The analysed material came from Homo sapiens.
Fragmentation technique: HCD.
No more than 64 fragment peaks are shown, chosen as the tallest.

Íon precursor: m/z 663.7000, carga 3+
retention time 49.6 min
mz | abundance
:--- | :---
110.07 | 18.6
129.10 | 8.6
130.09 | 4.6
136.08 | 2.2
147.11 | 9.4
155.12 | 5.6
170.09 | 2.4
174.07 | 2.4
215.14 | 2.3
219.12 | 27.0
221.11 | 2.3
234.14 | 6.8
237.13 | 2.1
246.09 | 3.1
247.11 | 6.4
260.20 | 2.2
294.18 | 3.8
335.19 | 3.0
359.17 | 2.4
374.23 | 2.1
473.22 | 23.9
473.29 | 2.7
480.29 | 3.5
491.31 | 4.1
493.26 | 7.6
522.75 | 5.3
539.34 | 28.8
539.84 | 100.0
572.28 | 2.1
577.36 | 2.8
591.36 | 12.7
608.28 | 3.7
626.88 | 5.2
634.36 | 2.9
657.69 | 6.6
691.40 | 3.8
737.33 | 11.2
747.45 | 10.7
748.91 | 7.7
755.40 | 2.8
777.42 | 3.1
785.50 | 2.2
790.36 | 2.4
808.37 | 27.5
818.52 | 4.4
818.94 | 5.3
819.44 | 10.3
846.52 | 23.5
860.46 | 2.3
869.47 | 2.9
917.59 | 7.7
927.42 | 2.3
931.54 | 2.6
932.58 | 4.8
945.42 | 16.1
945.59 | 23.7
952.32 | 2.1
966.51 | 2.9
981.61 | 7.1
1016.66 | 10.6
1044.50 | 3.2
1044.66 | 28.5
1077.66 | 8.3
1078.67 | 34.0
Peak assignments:
147.11 → y1 +K
234.14 → y2 +S
335.19 → y3 +T
493.26 → y5 +GT
737.33 → y7 +ED
808.37 → y8 +A
945.42 → y9 +H
473.22 → y9++
1044.50 → y10 +V
522.75 → y10++
572.28 → y11++ +V
755.40 → y15++
480.29 → b4
634.36 → b6 +PG
747.45 → b7 +L
374.23 → b7++
846.52 → b8 +V
945.59 → b9 +V
473.29 → b9++
1044.66 → b10 +V
591.36 → b11++ +H
626.88 → b12++ +A
691.40 → b13++ +E
748.91 → b14++ +D
777.42 → b15++ +G
129.10 → y1-H2O
130.09 → y1-NH3
790.36 → y8-H2O
927.42 → y9-H2O
818.94 → b16-H2O++
819.44 → b16-NH3++
869.47 → b17-H2O++
917.59 → a9
1016.66 → a10
657.69 → parent-H2O+++
237.13 → VH internal
110.07 → immonium H
Candidate sequences:
1. [Gln->pyro-Glu]-QVLRPGLVVVHAEDGTTSK (confidence 90%)
Modifications: cyclisation to pyroglutamate on the N-terminus
Calculated mass: 1988.0691 Da
Error: +4.6 ppm
Cleavages seen: 14 of 18
Protein: ATP synthase F(1) complex subunit delta, mitochondrial (ATP5F1D, P30049)
Species: Homo sapiens
Precursor neutral mass: 1988.078 Da
Order taken from the database: Q1-R4, P5-G6